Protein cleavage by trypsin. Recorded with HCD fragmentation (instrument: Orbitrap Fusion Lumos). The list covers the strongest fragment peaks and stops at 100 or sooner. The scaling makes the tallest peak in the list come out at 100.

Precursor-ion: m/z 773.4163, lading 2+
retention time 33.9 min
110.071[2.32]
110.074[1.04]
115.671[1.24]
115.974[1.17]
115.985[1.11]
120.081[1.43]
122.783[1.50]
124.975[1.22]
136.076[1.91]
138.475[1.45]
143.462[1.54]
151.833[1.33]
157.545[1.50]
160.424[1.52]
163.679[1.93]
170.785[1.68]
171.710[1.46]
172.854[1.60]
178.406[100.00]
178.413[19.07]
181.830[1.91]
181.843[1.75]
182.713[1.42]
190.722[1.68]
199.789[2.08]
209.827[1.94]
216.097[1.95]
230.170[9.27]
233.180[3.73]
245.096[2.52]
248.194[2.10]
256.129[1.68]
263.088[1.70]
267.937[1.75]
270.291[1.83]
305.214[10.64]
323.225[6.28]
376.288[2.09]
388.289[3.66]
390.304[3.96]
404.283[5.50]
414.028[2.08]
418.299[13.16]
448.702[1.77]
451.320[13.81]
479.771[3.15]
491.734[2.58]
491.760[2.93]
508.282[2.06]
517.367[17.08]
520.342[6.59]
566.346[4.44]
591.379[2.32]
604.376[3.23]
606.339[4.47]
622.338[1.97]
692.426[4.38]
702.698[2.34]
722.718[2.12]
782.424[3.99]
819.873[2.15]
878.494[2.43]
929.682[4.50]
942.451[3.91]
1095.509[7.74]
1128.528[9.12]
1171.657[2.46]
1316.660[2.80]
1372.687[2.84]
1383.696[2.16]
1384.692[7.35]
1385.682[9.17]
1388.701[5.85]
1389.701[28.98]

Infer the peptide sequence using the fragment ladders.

Taking the precursor at m/z 773.4163 with its charge of 2+, we get a neutral mass of 1544.818 Da.

The y ladder begins at 19.018 (water plus a proton) and is read from the C-terminus:
y1 451.320: +432.302 = K(+304.21)
y2 566.346: +115.026 = D
y4 782.424: +216.078 = a gap consistent with D + T, or E + S
y5 942.451: +160.027 = C(+57.02)
y6 1128.528: +186.077 = W
MH+ minus the last y ion: 417.30 = L/I with the terminal +304.21

The b series goes from the N-terminus, and its starting value is a proton (1.007):
b1 418.299: +417.292 = L/I with the terminal +304.21
b2 604.376: +186.077 = W
b 1095.509: +491.133 = a gap of unknown composition
From the last b ion up to MH+ less water: 432.31 = K(+304.21)

Together the steps give [+304.2071]-LWC[+57.0215][216.078 Da]DK[+304.2071], with each open stretch written as its mass. Each L may be isoleucine.

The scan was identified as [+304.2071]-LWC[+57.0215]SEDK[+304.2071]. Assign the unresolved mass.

The gap of 216.078 is SE, calculated 216.075.
The peptide's calculated mass is 1544.815 Da.

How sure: near certain, 98%
Peak assignments:
ion	m/z
y1	451.320
b1	418.299
whole tag	305.214
y6	1128.528
b6	1095.509
y2	566.346
y4	782.424
a1	390.304
y5	942.451
b2	604.376